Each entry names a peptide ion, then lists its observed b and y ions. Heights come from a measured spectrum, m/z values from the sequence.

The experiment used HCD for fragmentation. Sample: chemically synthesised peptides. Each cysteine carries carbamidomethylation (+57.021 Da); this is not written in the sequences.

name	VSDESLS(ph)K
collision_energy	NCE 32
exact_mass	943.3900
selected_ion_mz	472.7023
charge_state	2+
Ion m/z|Height|annotation
187.108|1.000|b2
845.329|1.000|y7
758.297|0.440|y6
147.113|0.240|y1
514.227|0.220|y4
314.111|0.200|y2
302.135|0.130|b3
643.270|0.110|y5

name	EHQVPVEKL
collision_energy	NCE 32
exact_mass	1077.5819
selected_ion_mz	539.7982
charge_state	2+
Ion m/z|Height|annotation
267.109|1.000|b2
585.361|0.980|y5
395.167|0.970|b3
260.197|0.750|y2
494.236|0.690|b4
684.429|0.280|y6
389.239|0.230|y3
819.400|0.220|b7
690.357|0.200|b6
812.488|0.180|y7
475.277|0.130|y8++
132.102|0.090|y1
591.289|0.090|b5

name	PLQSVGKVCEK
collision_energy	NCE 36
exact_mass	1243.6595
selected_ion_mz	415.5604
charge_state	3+
Ion m/z|Height|annotation
436.186|1.000|y3
535.254|0.730|y4
720.371|0.690|y6
906.471|0.350|y8
339.203|0.310|b3
211.144|0.270|b2
147.113|0.260|y1
276.155|0.200|y2
426.235|0.180|b4
819.439|0.170|y7
663.349|0.140|y5
360.689|0.110|y6++
582.325|0.100|b6
410.223|0.070|y7++
453.739|0.050|y8++
332.178|0.030|y5++
517.769|0.010|y9++

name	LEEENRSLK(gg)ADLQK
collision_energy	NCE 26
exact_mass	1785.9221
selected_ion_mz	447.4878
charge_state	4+
Ion m/z|Height|annotation
574.320|1.000|y5
243.134|0.910|b2
503.282|0.550|y4
388.255|0.460|y3
147.113|0.400|y1
708.384|0.340|y11++
643.862|0.280|y10++
515.606|0.230|y12+++
408.732|0.210|y6++
275.171|0.170|y2
816.457|0.160|y6
486.243|0.140|b8++
858.395|0.120|b7
586.841|0.110|y9++
700.344|0.100|b11++
405.211|0.090|b9+++
372.177|0.070|b3
428.890|0.070|b10+++
429.701|0.070|b7++
772.905|0.070|y12++
971.479|0.070|b8
467.232|0.060|b11+++
472.592|0.060|y11+++
465.274|0.050|y7++
547.613|0.050|b13+++
391.563|0.040|y9+++
429.577|0.040|y10+++
607.312|0.040|b9++
642.831|0.040|b10++
504.927|0.030|b12+++
287.663|0.020|y5++
501.219|0.020|b4
508.790|0.020|y8++
194.631|0.010|y3++

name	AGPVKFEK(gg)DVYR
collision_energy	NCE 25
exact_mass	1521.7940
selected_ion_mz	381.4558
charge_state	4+
Ion m/z|Height|annotation
465.586|1.000|y10+++
338.182|0.390|y2
599.814|0.380|y8++
649.349|0.380|y9++
552.278|0.350|y4
437.251|0.230|y3
129.066|0.220|b2
484.593|0.120|y11+++
175.119|0.100|y1
1070.526|0.090|y7
325.187|0.060|b4
397.711|0.060|y5++
697.875|0.050|y10++
794.416|0.050|y5
535.767|0.040|y7++
226.119|0.020|b3

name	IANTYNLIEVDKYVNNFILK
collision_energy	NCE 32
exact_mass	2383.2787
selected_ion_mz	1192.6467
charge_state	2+
Ion m/z|Height|annotation
1481.800|1.000|y12
260.197|0.793|y2
1594.884|0.667|y13
790.409|0.655|b7
1253.689|0.609|y10
677.325|0.598|b6
748.435|0.563|y6
1010.567|0.506|y8
1138.662|0.506|y9
1352.757|0.437|y11
299.171|0.425|b3
400.219|0.425|b4
373.281|0.379|y3
147.113|0.345|y1
847.504|0.333|y7
634.392|0.299|y5
185.128|0.287|b2
520.349|0.241|y4
1707.968|0.241|y14
903.493|0.230|b8
563.282|0.218|b5
1822.011|0.218|y15
993.041|0.172|y16++
1006.510|0.149|b17++
1032.536|0.138|b9
1100.586|0.138|y18++
911.509|0.115|y15++
932.976|0.115|b16++
1043.565|0.115|y17++
1636.858|0.115|b14
1985.074|0.115|y16
1136.105|0.103|y19++
1131.604|0.092|b10
1537.790|0.092|b13
741.404|0.046|y12++
854.488|0.046|y14++
875.954|0.046|b15++
1246.631|0.046|b11
1750.901|0.034|b15

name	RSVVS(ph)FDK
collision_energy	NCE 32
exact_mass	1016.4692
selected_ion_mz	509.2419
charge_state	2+
Ion m/z|Height|annotation
147.113|1.000|y1
262.140|0.350|y2
442.277|0.220|b4
343.209|0.130|b3
409.208|0.090|y3

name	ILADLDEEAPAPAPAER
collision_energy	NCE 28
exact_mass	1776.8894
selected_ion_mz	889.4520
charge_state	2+
Ion m/z|Height|annotation
808.431|1.000|y8
879.468|0.300|y9
640.341|0.250|y6
1252.580|0.230|y12
472.251|0.200|y4
227.175|0.190|b2
413.239|0.140|b4
1008.511|0.140|y10
1137.553|0.130|y11
641.350|0.110|b6
1551.729|0.080|y15
899.436|0.070|b8
1480.691|0.070|y14
970.473|0.060|b9
1138.563|0.050|b11
1365.664|0.050|y13
711.378|0.030|y7
175.119|0.020|y1
298.213|0.020|b3
526.324|0.020|b5

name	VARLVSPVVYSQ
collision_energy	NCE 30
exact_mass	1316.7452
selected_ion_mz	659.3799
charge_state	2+
Ion m/z|Height|annotation
921.588|1.000|b9
234.108|0.980|y2
147.076|0.690|y1
822.520|0.510|b8
1084.651|0.440|b10
397.172|0.320|y3
1171.683|0.170|b11
461.298|0.150|b9++
626.398|0.150|b6
539.366|0.140|b5
411.763|0.120|b8++
362.229|0.110|b7++
496.240|0.040|y4
692.361|0.040|y6
542.829|0.030|b10++
586.345|0.030|b11++
327.214|0.020|b3
440.298|0.020|b4
779.393|0.020|y7
723.451|0.010|b7

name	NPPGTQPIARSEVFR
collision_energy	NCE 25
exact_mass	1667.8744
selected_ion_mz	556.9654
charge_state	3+
Ion m/z|Height|annotation
729.397|1.000|y13++
680.870|0.150|y12++
537.806|0.100|y9++
212.103|0.080|b2
601.836|0.050|y10++
652.359|0.040|y11++
309.156|0.010|b3
777.923|0.010|y14++